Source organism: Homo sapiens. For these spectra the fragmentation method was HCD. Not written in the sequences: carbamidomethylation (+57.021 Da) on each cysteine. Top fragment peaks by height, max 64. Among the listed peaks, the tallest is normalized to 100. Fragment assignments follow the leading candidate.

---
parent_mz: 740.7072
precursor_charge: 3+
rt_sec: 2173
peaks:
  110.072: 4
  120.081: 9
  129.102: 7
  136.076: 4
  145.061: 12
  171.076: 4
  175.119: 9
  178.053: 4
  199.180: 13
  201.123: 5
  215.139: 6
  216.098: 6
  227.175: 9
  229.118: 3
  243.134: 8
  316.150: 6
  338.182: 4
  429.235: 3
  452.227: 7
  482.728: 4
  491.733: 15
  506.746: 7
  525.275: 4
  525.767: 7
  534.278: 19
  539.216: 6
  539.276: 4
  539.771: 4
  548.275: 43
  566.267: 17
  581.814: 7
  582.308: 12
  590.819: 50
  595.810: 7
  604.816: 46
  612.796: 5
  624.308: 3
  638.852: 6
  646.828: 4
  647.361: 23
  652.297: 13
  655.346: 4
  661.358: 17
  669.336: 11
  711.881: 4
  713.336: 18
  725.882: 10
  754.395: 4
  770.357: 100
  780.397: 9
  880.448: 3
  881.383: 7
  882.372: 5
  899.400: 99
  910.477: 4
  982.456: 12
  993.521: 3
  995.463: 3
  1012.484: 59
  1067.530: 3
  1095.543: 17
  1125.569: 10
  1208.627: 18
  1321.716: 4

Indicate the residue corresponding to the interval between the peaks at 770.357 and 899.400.
The gap comes to 129.043. The residue that fits is glutamate (E), residue mass 129.043.

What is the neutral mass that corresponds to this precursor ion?
From (m/z − 1.00728) × 3 we get 2219.100 Da.

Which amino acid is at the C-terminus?
Arginine [R].

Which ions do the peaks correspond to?
* 175.12 = y1
* 338.18 = y2
* 452.23 = y3
* 566.27 = y4
* 713.34 = y5
* 770.36 = y6
* 899.40 = y7
* 1012.48 = y8
* 506.75 = y8²⁺
* 1125.57 = y9
* 145.06 = b2
* 216.10 = b3
* 539.22 = b6
* 780.40 = b8
* 982.46 = b10
* 491.73 = b10²⁺
* 1095.54 = b11
* 548.28 = b11²⁺
* 1208.63 = b12
* 604.82 = b12²⁺
* 1321.72 = b13
* 661.36 = b13²⁺
* 725.88 = b14²⁺
* 754.40 = b15²⁺
* 881.38 = y7-H2O
* 882.37 = y7-NH3
* 995.46 = y8-NH3
* 482.73 = b10-H2O²⁺
* 595.81 = b12-H2O²⁺
* 199.18 = int. LL-CO
* 201.12 = int. DL-CO
* 215.14 = int. LE-CO
* 227.18 = int. LL
* 229.12 = int. DL
* 243.13 = int. LE
* 316.15 = int. SDL
* 429.24 = int. SDLL
* 110.07 = imm H
* 120.08 = imm F
* 136.08 = imm Y

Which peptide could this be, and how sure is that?
SGAGEHLKSDLLLEGFNNYR
Confidence in the match: firm

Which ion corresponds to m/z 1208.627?
The m/z 1208.627 peak is b12, meaning the first 12 residues (SGAGEHLKSDLL), charge 1+.

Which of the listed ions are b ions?
b2, b3, b6, b8, b10, b11, b12, b13, b14 and b15.

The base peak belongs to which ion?
The ion y6 gives the peak at m/z 770.357; it corresponds to the last 6 residues (GFNNYR), charge 1+.

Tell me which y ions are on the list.
y1, y2, y3, y4, y5, y6, y7, y8 and y9.